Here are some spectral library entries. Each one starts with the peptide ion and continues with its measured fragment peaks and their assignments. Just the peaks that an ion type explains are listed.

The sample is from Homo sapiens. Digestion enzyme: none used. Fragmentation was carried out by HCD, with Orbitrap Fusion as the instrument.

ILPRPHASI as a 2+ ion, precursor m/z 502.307
(86.0963;100)[L/I immonium] (110.0712;11)[H immonium] (132.1018;7)[y1] (159.0766;3)[internal AS]
(199.1807;41)[a2] (201.1232;2)[y2-H2O] (207.1242;2)[internal PH-CO] (209.1036;2)[internal HA]
(219.1343;8)[y2] (227.1757;14)[b2] (235.1192;12)[internal PH] (254.1614;12)[internal PR]
(306.1577;1)[internal PHA] (351.2139;1)[internal PRP] (357.7246;3)[b6(2+)] (380.2173;4)[y7-H2O(2+)]
(389.2228;29)[y7(2+)] (393.2437;3)[b7(2+)] (427.2301;2)[y4] (436.7605;4)[b8(2+)]
(445.7643;5)[y8(2+)] (480.3300;2)[b4] (488.2740;8)[internal PRPH] (493.3022;5)[prec-H2O(2+)]
(524.2828;7)[y5] (559.3114;7)[internal PRPHA] (646.3428;6)[internal PRPHAS] (680.3838;3)[y6]
(686.4468;3)[a6] (714.4412;5)[b6] (757.4839;2)[a7] (759.4245;4)[y7-H2O]
(777.4373;95)[y7] (785.4799;2)[b7] (890.5205;6)[y8]
Probability: 99%